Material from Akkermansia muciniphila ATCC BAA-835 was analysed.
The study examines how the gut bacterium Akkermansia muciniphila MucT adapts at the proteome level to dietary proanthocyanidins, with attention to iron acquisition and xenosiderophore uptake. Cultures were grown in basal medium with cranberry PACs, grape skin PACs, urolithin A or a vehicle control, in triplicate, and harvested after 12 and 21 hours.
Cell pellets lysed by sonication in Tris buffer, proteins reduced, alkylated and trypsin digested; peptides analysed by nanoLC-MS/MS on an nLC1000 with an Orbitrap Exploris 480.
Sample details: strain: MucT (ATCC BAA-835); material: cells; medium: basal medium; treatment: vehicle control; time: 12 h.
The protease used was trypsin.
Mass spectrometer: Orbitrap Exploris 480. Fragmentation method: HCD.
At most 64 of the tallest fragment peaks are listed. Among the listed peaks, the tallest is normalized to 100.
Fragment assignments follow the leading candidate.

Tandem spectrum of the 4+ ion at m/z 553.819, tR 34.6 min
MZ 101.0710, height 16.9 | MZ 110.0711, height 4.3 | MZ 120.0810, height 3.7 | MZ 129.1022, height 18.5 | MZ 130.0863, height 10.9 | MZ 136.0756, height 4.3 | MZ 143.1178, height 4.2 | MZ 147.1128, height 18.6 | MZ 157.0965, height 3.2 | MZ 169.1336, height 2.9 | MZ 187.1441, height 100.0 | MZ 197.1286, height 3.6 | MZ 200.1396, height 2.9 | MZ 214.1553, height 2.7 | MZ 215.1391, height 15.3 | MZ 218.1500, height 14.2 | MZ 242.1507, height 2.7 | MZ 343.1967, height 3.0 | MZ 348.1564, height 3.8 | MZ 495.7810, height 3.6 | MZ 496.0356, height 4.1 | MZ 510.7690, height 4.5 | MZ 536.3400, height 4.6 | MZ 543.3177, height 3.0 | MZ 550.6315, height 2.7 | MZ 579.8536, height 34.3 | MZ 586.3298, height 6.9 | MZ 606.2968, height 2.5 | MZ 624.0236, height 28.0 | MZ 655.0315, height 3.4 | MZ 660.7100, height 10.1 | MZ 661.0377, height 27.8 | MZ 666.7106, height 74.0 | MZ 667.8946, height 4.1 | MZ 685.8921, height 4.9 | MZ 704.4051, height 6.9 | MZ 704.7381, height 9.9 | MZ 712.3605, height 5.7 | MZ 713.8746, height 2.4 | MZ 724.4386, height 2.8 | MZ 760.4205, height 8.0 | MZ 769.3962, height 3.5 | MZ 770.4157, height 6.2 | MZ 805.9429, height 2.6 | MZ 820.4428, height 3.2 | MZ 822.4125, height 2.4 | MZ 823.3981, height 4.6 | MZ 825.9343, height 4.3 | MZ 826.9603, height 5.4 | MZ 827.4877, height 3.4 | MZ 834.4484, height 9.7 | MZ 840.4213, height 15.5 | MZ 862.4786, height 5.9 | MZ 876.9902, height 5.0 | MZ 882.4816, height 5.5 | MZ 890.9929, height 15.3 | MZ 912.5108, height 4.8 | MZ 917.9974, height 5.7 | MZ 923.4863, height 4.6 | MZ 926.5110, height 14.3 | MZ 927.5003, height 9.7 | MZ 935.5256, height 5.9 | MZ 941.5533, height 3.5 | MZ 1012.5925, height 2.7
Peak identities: [(147.1128, "y1 +K"), (218.1500, "y2 +A"), (536.3400, "y9^2"), (579.8536, "y10^2 +S"), (685.8921, "y12^2 +PD"), (543.3177, "y14^3 +RT"), (586.3298, "y15^3 +E"), (935.5256, "y16^2 +L"), (624.0236, "y16^3"), (666.7106, "y17^3 +Q"), (704.4051, "y18^3 +L"), (215.1391, "b2 +TL"), (343.1967, "b3 +Q"), (129.1022, "y1-H2O"), (130.0863, "y1-NH3"), (200.1396, "y2-H2O"), (197.1286, "b2-H2O"), (187.1441, "a2"), (214.1553, "int LQ-CO"), (242.1507, "int LQ"), (101.0710, "imm(Q)"), (120.0810, "imm(F)"), (704.7381, "y18^3 13C")]
Proposed peptides:
* TLQLERTPDSPFIRNLLAK [99%]
Mods: none
Formula: C99H166N28O29
Theoretical neutral mass: 2211.2376 Da
Matched intensity: 62%
Observed mass: 2211.247 Da